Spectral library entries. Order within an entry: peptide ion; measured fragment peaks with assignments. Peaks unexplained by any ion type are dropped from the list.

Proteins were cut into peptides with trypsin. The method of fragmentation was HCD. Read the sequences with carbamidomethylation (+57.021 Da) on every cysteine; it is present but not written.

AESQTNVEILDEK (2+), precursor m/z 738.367
173.092: 980 (a2)
198.087: 80 (int(SQ-H2O))
201.087: 915 (b2)
201.123: 75 (int(VE-CO))
216.099: 500 (int(SQ))
229.120: 77 (int(VE))
258.144: 314 (y2-H2O)
270.110: 81 (b3-H2O)
276.156: 548 (y2)
288.122: 208 (b3)
299.135: 81 (int(SQT-H2O))
317.146: 145 (int(SQT))
343.163: 106 (int(NVE))
358.158: 60 (int(LDE))
391.182: 485 (y3)
444.211: 83 (int(TNVE))
456.247: 90 (int(NVEI))
471.245: 67 (y8-H2O^2+)
504.267: 612 (y4)
585.805: 102 (y10-H2O^2+)
617.353: 440 (y5)
629.819: 75 (y11-NH3^2+)
728.384: 158 (y6-H2O)
746.393: 753 (y6)
845.467: 362 (y7)
959.505: 601 (y8)
1042.555: 81 (y9-H2O)
1043.539: 107 (y9-NH3)
1060.554: 999 (y9)
1171.581: 86 (y10-NH3)
1188.621: 110 (y10)
1275.639: 349 (y11)
Confidence in the match: 99%

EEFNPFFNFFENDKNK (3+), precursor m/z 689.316
231.098: 999 (a2)
241.083: 511 (b2-H2O)
259.093: 967 (b2)
261.155: 285 (y2)
389.252: 265 (y3)
618.321: 269 (y5)
725.353: 260 (y11^2+)
747.365: 677 (y6)
773.878: 946 (y12^2+)
774.373: 999 (y12^2+ isotope)
894.434: 628 (y7)
1041.500: 365 (y8)
1155.546: 439 (y9)
1302.614: 624 (y10)
Confidence in the match: 99%